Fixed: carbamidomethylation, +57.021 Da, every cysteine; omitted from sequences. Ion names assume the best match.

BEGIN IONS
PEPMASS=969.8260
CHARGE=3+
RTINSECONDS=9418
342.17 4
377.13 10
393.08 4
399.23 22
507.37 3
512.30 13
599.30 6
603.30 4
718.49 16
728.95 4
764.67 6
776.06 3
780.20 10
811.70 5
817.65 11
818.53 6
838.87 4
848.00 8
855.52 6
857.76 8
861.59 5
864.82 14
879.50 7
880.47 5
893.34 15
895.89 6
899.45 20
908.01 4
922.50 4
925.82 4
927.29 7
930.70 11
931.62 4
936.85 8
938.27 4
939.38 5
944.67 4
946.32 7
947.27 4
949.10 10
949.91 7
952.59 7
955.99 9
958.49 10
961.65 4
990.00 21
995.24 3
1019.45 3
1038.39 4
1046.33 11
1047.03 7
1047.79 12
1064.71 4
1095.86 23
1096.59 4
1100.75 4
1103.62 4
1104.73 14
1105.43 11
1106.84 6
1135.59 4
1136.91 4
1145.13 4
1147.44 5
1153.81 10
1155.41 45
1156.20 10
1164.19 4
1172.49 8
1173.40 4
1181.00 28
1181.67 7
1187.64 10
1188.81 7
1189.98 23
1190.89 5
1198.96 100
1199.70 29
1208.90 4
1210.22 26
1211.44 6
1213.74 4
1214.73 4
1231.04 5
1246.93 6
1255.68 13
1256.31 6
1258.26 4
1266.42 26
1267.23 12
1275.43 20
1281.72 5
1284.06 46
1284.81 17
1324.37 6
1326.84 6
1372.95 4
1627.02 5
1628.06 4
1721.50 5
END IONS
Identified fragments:
y(3) +TEK: 377.13
y(6) +DLL: 718.49
y(7) +V: 817.65
y(8) +L: 930.70
y(10) +QE: 1187.64
y(15) 2+: 864.82
y(16) 2+ +Y: 946.32
y(19) 2+ +DSD: 1104.73
y(20) 2+ +T: 1155.41
y(21) 2+ +S: 1198.96
y(23) 2+ +GL: 1284.06
y(25) 3+ +LQ: 936.85
b(3) +[Carbamyl]-GLQ: 342.17
b(4) +G: 399.23
b(5) +L: 512.30
b(6) +S: 599.30
b(15) 2+: 811.70
b(19) 2+: 1046.33
b(23) 2+: 1266.42
y(21)-H2O 2+: 1189.98
b(20) 2+ or y(19)-H2O 2+: 1095.86
y(7) iso1: 818.53
y(8) iso1: 931.62
y(10) iso1: 1188.81
Proposed peptides:
1) [Carbamyl]-GLQGLSTDSDYGLRDVQELVDLLTEK (confidence 85%)
Modifications: carbamylation on the N-terminus
Elemental formula: C124H203N33O47
Precursor mass error: +1.8 ppm
Cleavages seen: 14 of 25
Source protein: Manganese-binding lipoprotein MntA (mntA, O34385)
Position in protein: 214-239
Order not shown by the fragments: L2-Q3, D8-D10, G12-D15, Q17-E18, D21-L23, T24-K26

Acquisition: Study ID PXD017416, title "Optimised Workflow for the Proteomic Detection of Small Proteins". Taxon: Bacillus subtilis subsp. subtilis str. 168. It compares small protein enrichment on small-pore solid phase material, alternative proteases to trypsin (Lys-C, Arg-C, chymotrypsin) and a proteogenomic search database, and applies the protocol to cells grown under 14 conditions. Sample conditions: strain: 168 trp+; material: cells; extract: Lys-C digest; method: LTQ Orbitrap Elite, CID. Enzymatic digestion was performed using trypsin. Fragmentation = CID. Fragment tolerance: 0.5 m/z.